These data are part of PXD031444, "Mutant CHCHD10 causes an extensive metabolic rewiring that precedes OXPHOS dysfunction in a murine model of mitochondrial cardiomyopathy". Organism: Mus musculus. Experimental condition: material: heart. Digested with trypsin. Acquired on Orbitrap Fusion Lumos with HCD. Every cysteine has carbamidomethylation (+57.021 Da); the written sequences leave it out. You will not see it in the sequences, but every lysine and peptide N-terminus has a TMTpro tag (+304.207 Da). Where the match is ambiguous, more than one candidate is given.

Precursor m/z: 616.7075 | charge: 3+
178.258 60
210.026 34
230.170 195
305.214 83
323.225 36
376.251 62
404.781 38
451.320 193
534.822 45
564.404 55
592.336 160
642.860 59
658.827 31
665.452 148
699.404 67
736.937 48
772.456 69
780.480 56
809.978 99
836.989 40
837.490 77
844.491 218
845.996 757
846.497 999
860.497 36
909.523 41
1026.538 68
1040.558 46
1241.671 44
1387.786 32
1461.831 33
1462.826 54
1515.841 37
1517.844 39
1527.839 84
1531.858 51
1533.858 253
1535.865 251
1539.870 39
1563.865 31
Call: AKMEDTLK, 0.99
Modifications: only the fixed ones
Monoisotopic mass: 1847.1008 Da
Matched intensity: 23%
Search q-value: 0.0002
Species: Mus musculus
Ions assigned: 305.214 tag ion | 376.251 b(1) | 404.781 b(2)++ | 451.320 y(1) | 534.822 b(4)++ | 564.404 y(2) | 592.336 b(5)++ | 642.860 b(6)++ | 665.452 y(3) | 699.404 b(7)++ | 736.937 y(7)++ | 780.480 y(4) | 909.523 y(5) | 1040.558 y(6)